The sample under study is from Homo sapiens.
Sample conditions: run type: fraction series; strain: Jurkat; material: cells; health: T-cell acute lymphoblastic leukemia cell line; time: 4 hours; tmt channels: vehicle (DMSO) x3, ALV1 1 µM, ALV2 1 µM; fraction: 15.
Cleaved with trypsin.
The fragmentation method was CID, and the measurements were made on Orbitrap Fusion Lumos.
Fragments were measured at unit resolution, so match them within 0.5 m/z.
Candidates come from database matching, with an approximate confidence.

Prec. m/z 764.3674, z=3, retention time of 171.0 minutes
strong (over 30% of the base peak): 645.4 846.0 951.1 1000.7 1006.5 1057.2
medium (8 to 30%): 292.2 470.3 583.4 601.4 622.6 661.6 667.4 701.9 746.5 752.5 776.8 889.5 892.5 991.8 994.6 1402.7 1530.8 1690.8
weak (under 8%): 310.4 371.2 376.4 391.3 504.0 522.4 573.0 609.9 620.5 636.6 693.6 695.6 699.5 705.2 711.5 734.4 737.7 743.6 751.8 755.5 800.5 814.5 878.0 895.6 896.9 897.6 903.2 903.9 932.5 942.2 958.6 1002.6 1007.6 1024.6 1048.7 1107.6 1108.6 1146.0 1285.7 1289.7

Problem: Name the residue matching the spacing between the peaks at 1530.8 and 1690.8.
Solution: It works out to 160.0, which fits cysteine (C) with carbamidomethylation (residue mass 160.0).

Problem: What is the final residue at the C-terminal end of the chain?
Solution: Cysteine, i.e. C.

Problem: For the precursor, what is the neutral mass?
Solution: Neutral mass: 2290.080 Da; formula: (m/z − 1.00728) × 3.

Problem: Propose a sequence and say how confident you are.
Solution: [TMT6plex]-YEPDSANPDALQC[Carbamidomethyl]PIVLC[Carbamidomethyl] (99%)

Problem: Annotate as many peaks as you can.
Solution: 292.2: y2, 391.3: y3, 522.4: b2, 583.4: y5-H2O, 601.4: y5, 609.9: b9(2+), 645.4: b10(2+), 701.9: b11(2+), 734.4: b4, 846.0: b13(2+), 889.5: y7, 892.5: b6, 951.1: b15(2+), 991.8: b16-H2O(2+), 1000.7: b16(2+), 1002.6: y8, 1006.5: b7, 1007.6: b7 iso1, 1057.2: b17(2+), 1285.7: y11, 1289.7: b10, 1402.7: b11, 1530.8: b12, 1690.8: b13